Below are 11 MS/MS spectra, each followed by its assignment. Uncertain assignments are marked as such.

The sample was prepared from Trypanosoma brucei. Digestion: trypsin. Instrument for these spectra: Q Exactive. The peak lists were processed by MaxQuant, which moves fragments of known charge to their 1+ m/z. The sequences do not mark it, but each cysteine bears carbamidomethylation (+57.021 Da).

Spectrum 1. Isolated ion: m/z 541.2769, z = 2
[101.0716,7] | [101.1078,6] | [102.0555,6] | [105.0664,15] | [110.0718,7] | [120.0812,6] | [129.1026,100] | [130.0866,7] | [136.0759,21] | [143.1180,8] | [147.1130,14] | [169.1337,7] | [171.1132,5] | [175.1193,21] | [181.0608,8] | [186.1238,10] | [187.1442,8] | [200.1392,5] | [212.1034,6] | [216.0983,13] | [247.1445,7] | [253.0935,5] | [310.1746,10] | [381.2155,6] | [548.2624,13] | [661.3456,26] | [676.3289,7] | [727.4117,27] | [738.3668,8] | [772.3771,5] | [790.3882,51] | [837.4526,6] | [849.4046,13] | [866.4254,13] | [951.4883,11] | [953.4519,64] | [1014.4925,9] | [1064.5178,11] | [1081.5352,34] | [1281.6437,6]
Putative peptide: KYELNVCR
Est. probability: 99%
Mods: only the fixed ones; Elemental formula: C46H76N14O14S; Residues the ladder does not order: N5-C7
Assigned peaks:
mz,ion
175.1193,y1
548.2624,y4
661.3456,y5
790.3882,y6
953.4519,y7
772.3771,y6-H2O
101.1078,a1
102.0555,immonium E
136.0759,immonium Y

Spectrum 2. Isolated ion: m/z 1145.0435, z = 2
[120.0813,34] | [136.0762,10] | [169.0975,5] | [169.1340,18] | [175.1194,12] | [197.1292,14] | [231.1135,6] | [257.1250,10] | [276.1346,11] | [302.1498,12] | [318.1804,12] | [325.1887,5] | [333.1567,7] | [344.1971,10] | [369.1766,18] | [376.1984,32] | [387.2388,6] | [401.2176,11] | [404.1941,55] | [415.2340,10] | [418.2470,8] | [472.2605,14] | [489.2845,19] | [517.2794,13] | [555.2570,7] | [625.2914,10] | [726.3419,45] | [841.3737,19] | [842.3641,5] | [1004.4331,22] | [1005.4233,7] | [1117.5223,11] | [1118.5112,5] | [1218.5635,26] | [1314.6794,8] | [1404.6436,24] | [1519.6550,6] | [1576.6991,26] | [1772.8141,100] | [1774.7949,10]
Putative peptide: IGFAGAPVGDWTLYDTGYTER
Est. probability: 99%
Mods: none; Elemental formula: C105H149N25O33; Residues the ladder does not order: I1-F3, A4-A6, P7-V8, G17-E20
Assigned peaks:
mz,ion
175.1194,y1
625.2914,y5
726.3419,y6
841.3737,y7
1004.4331,y8
1117.5223,y9
1218.5635,y10
1404.6436,y11
1519.6550,y12
1576.6991,y13
1772.8141,y15
318.1804,b3
517.2794,b6
489.2845,a6
169.0975,internal AP
169.1340,internal PV-CO
197.1292,internal PV
276.1346,internal GFA
325.1887,internal GAPV
333.1567,internal GFAG
369.1766,internal PVGD
401.2176,internal WTL
555.2570,internal PVGDW
120.0813,immonium F
136.0762,immonium Y

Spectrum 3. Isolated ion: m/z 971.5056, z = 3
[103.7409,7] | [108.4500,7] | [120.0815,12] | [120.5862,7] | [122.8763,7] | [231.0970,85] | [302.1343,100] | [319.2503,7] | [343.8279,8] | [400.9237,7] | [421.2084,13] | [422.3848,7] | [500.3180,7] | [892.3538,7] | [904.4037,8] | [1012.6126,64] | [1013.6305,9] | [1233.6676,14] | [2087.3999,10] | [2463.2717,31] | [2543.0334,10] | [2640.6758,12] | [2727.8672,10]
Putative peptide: TEAFPSSGDVHLSGVSLSEPVLSSLLQR
Est. probability: 60%
Assigned peaks:
mz,ion
1012.6126,y9
231.0970,b2
302.1343,b3
892.3538,b9
120.0815,immonium F

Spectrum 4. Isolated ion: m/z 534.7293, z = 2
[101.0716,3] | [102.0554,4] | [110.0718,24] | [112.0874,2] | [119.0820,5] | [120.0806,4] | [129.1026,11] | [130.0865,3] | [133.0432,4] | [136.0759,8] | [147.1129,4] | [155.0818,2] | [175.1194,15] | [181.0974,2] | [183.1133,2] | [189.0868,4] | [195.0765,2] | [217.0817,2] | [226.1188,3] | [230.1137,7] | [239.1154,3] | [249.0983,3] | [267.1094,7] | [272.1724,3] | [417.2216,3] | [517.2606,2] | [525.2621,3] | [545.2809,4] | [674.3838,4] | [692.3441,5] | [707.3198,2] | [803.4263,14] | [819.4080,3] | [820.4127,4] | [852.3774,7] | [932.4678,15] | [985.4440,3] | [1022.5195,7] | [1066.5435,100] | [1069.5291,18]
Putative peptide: SECFQNAGR
Est. probability: 90%
Mods: only the fixed ones; Elemental formula: C42H65N15O16S; Residues the ladder does not order: S1-E2, N6-G8
Assigned peaks:
mz,ion
175.1194,y1
417.2216,y4
545.2809,y5
692.3441,y6
852.3774,y7
217.0817,b2
189.0868,a2
101.0716,immonium Q
102.0554,immonium E
112.0874,immonium R-NH3
120.0806,immonium F
133.0432,immonium C(cam)

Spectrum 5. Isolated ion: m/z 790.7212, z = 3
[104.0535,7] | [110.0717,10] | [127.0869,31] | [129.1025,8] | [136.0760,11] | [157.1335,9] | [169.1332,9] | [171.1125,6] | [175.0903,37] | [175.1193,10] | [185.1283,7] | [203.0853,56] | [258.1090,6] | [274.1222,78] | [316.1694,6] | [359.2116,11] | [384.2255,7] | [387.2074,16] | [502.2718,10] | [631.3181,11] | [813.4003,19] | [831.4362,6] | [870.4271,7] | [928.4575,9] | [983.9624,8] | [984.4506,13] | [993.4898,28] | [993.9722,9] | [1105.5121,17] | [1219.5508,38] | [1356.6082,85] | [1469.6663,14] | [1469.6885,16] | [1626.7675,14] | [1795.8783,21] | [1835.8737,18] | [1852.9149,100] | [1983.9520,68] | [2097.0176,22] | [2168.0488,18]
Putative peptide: AMALMGGIGVIHNNCTVEQQAR
Est. probability: 99%
Mods: only the fixed ones; Elemental formula: C97H164N32O31S3; Residues the ladder does not order: A1-M2, G7-I8, G9-V10, N14-C15, T16-V17, Q19-A21
Assigned peaks:
mz,ion
175.1193,y1
502.2718,y4
631.3181,y5
831.4362,y7
1105.5121,y9
1219.5508,y10
1356.6082,y11
1469.6885,y12
813.4003,y14++
1795.8783,y16
1852.9149,y17
1983.9520,y18
2097.0176,y19
2168.0488,y20
203.0853,b2
274.1222,b3
387.2074,b4
870.4271,b17++
1835.8737,y17-NH3
983.9624,y18-NH3++
175.0903,a2
359.2116,a4
157.1335,internal AL-CO
171.1125,internal GI
185.1283,internal AL
258.1090,internal EQ
316.1694,internal MAL
104.0535,immonium M
110.0717,immonium H

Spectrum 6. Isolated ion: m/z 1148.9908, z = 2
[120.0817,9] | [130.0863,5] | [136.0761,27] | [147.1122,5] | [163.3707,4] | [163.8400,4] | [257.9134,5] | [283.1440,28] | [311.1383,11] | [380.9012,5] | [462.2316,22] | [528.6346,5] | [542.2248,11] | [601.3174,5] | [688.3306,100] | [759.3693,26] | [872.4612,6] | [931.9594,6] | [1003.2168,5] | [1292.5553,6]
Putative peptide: FYVDTCGYCQMLAPEWEK
Est. probability: 90%
Mods: only the fixed ones; Elemental formula: C103H145N23O31S3; Residues the ladder does not order: F1-Y2, V3-M11, P14-E15, W16-E17
Assigned peaks:
mz,ion
147.1122,y1
462.2316,y3
688.3306,y5
759.3693,y6
872.4612,y7
311.1383,b2
130.0863,y1-NH3
283.1440,a2
542.2248,internal PEWE
120.0817,immonium F
136.0761,immonium Y

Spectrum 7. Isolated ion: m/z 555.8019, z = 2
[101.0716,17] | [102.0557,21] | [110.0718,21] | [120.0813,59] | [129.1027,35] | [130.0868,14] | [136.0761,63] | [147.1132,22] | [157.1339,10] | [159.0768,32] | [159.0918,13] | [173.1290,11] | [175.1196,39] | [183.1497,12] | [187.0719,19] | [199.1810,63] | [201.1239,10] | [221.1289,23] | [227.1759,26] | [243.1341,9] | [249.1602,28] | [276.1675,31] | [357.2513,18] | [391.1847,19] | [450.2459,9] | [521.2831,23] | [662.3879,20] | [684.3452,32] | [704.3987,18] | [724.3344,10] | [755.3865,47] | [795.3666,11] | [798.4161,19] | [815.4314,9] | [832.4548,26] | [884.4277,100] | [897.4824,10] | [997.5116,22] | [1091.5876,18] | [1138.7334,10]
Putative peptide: ILEAYAFQR
Est. probability: 99%
Mods: none; Elemental formula: C52H79N13O14; Residues the ladder does not order: F7-Q8
Assigned peaks:
mz,ion
175.1196,y1
450.2459,y3
521.2831,y4
684.3452,y5
755.3865,y6
884.4277,y7
997.5116,y8
227.1759,b2
199.1810,a2
243.1341,internal LE
101.0716,immonium Q
102.0557,immonium E
120.0813,immonium F
136.0761,immonium Y

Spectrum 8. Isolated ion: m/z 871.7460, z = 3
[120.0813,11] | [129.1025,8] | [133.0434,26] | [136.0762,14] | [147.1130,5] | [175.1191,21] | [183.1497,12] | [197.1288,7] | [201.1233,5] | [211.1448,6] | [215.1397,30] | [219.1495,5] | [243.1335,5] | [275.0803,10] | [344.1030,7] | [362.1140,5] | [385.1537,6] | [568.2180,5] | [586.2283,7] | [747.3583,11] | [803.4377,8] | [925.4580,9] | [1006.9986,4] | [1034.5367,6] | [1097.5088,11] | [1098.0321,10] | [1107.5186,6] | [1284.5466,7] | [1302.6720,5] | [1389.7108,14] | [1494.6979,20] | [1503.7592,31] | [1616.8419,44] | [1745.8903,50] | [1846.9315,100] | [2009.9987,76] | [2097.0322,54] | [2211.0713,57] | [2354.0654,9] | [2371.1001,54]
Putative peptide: EICNSYTELNSPLVQREEFER
Est. probability: 99%
Mods: only the fixed ones; Elemental formula: C111H173N31O40S; Residues the ladder does not order: E1-I2, P12-E20
Assigned peaks:
mz,ion
175.1191,y1
1302.6720,y10
1389.7108,y11
1503.7592,y12
1616.8419,y13
1745.8903,y14
1846.9315,y15
2009.9987,y16
2097.0322,y17
2211.0713,y18
2371.1001,y19
243.1335,b2
2354.0654,y19-NH3
385.1537,b3-H2O
586.2283,b5-H2O
215.1397,a2
183.1497,internal PL-CO
211.1448,internal PL
275.0803,internal CN
344.1030,internal CNS-H2O
362.1140,internal CNS
120.0813,immonium F
133.0434,immonium C(cam)
136.0762,immonium Y

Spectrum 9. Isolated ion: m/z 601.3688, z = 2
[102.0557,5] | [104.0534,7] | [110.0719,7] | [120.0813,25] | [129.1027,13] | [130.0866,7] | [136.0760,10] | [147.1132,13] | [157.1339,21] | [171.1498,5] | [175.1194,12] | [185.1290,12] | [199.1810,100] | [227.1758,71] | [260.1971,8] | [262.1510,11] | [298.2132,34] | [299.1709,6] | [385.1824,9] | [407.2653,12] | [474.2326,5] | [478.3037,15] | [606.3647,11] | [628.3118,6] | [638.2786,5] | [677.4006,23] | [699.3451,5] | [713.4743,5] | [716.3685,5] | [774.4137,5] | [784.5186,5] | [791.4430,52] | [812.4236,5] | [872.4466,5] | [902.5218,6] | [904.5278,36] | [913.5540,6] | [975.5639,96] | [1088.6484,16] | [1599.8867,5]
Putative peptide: ILALNAQAFLK
Est. probability: 99%
Mods: none; Elemental formula: C57H96N14O14; Residues the ladder does not order: none
Assigned peaks:
mz,ion
147.1132,y1
260.1971,y2
407.2653,y3
478.3037,y4
606.3647,y5
677.4006,y6
791.4430,y7
904.5278,y8
975.5639,y9
1088.6484,y10
227.1758,b2
298.2132,b3
129.1027,y1-H2O
130.0866,y1-NH3
774.4137,y7-NH3
199.1810,a2
157.1339,internal LA-CO
185.1290,internal LA
299.1709,internal ALN
385.1824,internal NAQA
120.0813,immonium F

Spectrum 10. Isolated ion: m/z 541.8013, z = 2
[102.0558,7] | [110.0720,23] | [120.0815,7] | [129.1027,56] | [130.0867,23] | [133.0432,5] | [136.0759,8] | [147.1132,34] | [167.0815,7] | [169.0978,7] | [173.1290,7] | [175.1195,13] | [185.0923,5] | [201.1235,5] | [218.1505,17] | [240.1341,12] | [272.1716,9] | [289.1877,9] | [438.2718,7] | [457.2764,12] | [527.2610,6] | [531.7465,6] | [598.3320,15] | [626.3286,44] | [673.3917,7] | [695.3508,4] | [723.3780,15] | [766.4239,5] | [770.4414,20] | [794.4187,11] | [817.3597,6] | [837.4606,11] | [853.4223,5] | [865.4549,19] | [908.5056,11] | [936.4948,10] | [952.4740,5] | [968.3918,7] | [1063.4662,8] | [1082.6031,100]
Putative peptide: RDAPSVPAAAK
Est. probability: 99%
Mods: none; Elemental formula: C46H79N15O15; Residues the ladder does not order: R1-S5
Assigned peaks:
mz,ion
147.1132,y1
218.1505,y2
289.1877,y3
457.2764,y5
527.2610,b5
626.3286,b6
723.3780,b7
794.4187,b8
865.4549,b9
936.4948,b10
129.1027,y1-H2O
130.0867,y1-NH3
201.1235,y2-NH3
598.3320,a6
766.4239,a8
837.4606,a9
1082.6031,precursor
240.1341,internal PAA

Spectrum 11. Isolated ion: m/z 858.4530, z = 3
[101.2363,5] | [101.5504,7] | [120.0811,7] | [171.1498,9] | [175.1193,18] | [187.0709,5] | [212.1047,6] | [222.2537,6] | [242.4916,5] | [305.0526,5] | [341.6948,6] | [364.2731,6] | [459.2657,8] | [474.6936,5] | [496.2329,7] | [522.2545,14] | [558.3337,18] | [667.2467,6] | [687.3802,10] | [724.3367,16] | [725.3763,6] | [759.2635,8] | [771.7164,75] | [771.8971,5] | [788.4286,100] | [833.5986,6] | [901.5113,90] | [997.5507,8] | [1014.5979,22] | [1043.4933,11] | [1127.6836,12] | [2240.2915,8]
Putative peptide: VVDGCFAQLQEQALLITEVNGLR
Est. probability: 90%
Mods: only the fixed ones; Elemental formula: C112H185N31O36S; Residues the ladder does not order: V1-A13, N20-L22
Assigned peaks:
mz,ion
175.1193,y1
459.2657,y4
558.3337,y5
687.3802,y6
788.4286,y7
901.5113,y8
1014.5979,y9
1127.6836,y10
171.1498,a2
120.0811,immonium F